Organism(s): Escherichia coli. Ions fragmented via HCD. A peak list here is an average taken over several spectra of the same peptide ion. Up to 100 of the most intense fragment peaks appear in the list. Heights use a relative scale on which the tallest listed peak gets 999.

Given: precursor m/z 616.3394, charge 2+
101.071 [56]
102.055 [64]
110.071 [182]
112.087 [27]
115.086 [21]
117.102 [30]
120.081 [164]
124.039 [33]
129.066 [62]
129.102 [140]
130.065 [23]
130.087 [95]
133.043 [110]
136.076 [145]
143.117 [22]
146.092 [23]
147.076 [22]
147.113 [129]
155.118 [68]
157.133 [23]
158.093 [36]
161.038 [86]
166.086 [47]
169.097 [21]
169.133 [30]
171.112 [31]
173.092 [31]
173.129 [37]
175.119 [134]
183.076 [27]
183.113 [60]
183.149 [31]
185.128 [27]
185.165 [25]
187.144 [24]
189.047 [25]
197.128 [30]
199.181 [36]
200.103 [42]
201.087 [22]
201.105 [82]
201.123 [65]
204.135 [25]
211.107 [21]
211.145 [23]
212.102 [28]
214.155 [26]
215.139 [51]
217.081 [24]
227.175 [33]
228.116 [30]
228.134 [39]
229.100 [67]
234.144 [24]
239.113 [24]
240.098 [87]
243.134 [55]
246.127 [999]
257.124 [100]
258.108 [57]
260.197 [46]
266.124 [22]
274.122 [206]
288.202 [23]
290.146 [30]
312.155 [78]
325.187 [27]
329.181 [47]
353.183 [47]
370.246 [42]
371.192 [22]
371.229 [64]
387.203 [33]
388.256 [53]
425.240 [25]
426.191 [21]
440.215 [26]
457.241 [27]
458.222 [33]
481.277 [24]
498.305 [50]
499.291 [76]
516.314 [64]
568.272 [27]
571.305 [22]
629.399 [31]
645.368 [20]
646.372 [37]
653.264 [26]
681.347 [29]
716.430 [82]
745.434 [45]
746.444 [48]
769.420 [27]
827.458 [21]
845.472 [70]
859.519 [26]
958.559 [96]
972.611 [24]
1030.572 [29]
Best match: C(cam)ILESIQQLK
Match probability: 99%
Elemental formula: C53H94N14O17S
Annotation: imm. Q = 101.071 | imm. E = 102.055 | y1-H2O = 129.102 | y1-NH3 = 130.087 | a1 = 133.043 | y1 = 147.113 | a2 = 246.127 | y2 = 260.197 | b2 = 274.122 | internal SIQ = 329.181 | y3-H2O = 370.246 | y3-NH3 = 371.229 | b3 = 387.203 | y3 = 388.256 | internal SIQQ = 457.241 | internal ESIQ = 458.222 | y4-H2O = 498.305 | y4-NH3 = 499.291 | y4 = 516.314 | y5 = 629.399 | y6 = 716.430 | y7-H2O = 827.458 | y7 = 845.472 | y8 = 958.559